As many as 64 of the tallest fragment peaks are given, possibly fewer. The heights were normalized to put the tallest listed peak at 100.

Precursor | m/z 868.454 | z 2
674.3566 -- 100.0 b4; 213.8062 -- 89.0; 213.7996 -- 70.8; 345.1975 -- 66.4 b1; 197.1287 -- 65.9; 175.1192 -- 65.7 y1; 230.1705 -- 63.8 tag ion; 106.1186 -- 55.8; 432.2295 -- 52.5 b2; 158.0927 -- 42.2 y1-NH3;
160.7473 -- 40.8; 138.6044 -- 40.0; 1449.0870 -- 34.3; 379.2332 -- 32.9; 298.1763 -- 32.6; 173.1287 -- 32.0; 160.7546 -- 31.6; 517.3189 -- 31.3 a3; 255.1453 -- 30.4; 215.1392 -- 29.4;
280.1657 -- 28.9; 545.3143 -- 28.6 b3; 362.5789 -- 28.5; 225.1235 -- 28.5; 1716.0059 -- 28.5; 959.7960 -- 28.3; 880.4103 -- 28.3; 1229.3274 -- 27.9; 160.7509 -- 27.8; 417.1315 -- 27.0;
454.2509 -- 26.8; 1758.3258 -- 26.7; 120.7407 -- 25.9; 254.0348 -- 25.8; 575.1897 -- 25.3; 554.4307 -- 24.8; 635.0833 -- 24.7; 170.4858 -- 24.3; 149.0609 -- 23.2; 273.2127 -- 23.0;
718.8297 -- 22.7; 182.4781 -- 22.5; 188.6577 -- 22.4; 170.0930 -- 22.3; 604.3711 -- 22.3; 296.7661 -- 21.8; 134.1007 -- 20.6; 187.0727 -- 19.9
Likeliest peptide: (+229.16)-DSLELSQLTSGNSR
Assignment confidence: highly likely
PTMs: a TMT 6/10/11-plex tag on the N-terminus | Calculated monoisotopic mass: 1734.8951 Da | Share of listed intensity explained: 26% | Backbone bonds with an ion: 5 of 13 | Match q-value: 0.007 | Protein match: DNA repair protein Rad21 (vtd, Q9UB09) | Protein positions: 659-672 | Taxon: Drosophila melanogaster | Observed mass: 1734.893 Da | Order taken from the database: L5-S13

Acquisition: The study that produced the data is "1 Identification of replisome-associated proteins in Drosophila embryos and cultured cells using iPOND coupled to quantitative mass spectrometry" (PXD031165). Sample source (organism): Drosophila melanogaster. Experimental condition: material: whole embryos; time: 3-5 h after egg laying (post-MZT); extract: iPOND streptavidin pull-down of EdU-labelled nascent chromatin; multiplexed conditions: EdU pulse and thymidine chase replicates. Proteolysis: trypsin. Note that fragmentation was by HCD.